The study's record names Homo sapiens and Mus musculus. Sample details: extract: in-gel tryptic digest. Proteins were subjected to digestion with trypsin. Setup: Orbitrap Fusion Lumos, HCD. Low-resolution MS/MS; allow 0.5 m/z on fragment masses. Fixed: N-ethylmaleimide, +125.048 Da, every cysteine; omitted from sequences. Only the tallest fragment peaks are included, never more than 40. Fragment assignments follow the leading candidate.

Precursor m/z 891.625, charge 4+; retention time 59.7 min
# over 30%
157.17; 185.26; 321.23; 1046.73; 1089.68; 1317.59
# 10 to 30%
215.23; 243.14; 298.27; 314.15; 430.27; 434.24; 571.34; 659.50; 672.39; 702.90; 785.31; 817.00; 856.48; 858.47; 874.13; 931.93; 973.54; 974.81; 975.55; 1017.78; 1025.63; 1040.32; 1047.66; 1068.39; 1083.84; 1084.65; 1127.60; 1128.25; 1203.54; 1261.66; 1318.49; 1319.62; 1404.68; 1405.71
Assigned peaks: 321.23 y(3) +SSK; 434.24 y(4) +L; 571.34 y(5) +H; 672.39 y(6) +T; 858.47 y(7) +W; 973.54 y(8) +D; 1203.54 y(10) +DD; 1317.59 y(12) +GG; 659.50 y(12)^2; 1404.68 y(13) +S; 702.90 y(13)^2; 817.00 y(14)^2 +C; 874.13 y(15)^2 +N; 785.31 y(20)^3; 1017.78 y(26)^3; 1046.73 y(27)^3 +S; 1089.68 y(28)^3 +E; 185.26 b(2) +IA; 298.27 b(3) +L; 856.48 b(8); 157.17 a(2); 974.81 y(17)^2 or y(25)^3; 1318.49 y(12)+i; 1405.71 y(13)+i
Candidate: IALESEGRPEEQM[Oxidation]ESDNCSGGDDDWTHLSSK
How sure: 99%
PTMs: oxidation on M13
Monoisotopic mass: 3562.4737 Da
Explained intensity: 71%
Bonds covered: 17 of 30
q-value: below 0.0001
Source protein: Sequestosome-1 (SQSTM1, Q13501)
Location: 314-344
Species: Homo sapiens
Observed mass: 3562.471 Da